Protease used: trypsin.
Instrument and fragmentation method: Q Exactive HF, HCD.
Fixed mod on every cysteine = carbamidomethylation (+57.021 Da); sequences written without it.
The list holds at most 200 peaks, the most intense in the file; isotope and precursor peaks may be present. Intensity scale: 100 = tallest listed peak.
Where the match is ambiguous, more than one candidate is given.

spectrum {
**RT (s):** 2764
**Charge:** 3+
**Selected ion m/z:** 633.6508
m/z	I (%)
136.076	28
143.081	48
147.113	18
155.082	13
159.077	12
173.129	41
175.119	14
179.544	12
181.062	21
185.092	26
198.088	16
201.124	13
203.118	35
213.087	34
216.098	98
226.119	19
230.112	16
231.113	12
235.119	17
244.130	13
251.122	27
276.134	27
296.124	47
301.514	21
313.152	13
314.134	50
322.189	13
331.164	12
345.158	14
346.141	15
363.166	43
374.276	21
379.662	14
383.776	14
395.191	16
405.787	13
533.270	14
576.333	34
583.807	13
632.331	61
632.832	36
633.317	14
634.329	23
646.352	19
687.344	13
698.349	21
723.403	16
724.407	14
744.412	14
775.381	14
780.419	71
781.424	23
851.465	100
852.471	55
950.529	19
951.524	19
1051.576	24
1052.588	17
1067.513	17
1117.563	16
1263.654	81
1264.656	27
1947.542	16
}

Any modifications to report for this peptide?
No, none to report.

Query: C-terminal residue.
That is lysine (K).

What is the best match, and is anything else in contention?
AASQFMPDTVAGFSDKVK
Confidence: confident, 99%
Could also be: none

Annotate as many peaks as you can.
147.113 (y1 +K), 374.276 (y3 +KV), 576.333 (y5 +SD), 723.403 (y6 +F), 780.419 (y7 +G), 851.465 (y8 +A), 950.529 (y9 +V), 1051.576 (y10 +T), 583.807 (y11(2+) +D), 1263.654 (y12 +P), 143.081 (b2 +AA), 230.112 (b3 +S), 276.134 (internal-AGF), 296.124 (internal-PDT-H2O), 313.152 (internal-SDK-H2O), 314.134 (internal-PDT), 331.164 (internal-SDK), 345.158 (internal-SQF-H2O), 363.166 (internal-SQF), 724.407 (y6 isotope), 781.424 (y7 isotope), 852.471 (y8 isotope), 1052.588 (y10 isotope), 1264.656 (y12 isotope)

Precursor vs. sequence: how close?
m/z (calc) = 633.6487; error = +3.2 ppm.

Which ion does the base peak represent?
m/z: 851.465 | Ion: y8 | Description: the last 8 residues (AGFSDKVK), charge 1+